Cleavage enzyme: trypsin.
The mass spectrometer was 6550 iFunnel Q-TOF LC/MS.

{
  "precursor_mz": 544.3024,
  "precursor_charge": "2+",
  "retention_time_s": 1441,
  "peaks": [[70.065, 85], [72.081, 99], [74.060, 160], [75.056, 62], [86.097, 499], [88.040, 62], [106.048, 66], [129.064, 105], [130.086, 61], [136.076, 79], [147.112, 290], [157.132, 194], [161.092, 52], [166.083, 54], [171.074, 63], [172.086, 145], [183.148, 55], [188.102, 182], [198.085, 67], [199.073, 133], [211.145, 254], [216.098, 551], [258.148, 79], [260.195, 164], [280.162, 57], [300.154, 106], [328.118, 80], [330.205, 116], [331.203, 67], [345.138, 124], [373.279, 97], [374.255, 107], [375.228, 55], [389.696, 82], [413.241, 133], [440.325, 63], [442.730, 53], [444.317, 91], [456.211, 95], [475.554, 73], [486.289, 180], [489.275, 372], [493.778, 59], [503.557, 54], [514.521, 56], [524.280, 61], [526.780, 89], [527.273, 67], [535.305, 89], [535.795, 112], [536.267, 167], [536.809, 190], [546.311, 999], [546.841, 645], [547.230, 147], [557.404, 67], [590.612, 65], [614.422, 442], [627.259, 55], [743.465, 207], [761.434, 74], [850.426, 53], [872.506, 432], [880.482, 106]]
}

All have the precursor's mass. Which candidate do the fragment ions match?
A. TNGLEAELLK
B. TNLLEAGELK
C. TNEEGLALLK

TNEEGLALLK, candidate C.

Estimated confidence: very strong
Identified fragments:
  216.10 b2
  86.10 imm. L/I
  614.42 y6
  872.51 y8
  147.11 y1
  743.47 y7
  188.10 a2
  260.20 y2
  74.06 a1
  199.07 b2-NH3
  345.14 b3
  535.80 precursor-NH3^2
  300.15 EGL internal
  373.28 y3
  444.32 y4
  328.12 b3-NH3
  557.40 y5
  198.09 b2-H2O
  130.09 y1-NH3
  493.78 y9^2
  627.26 b6-NH3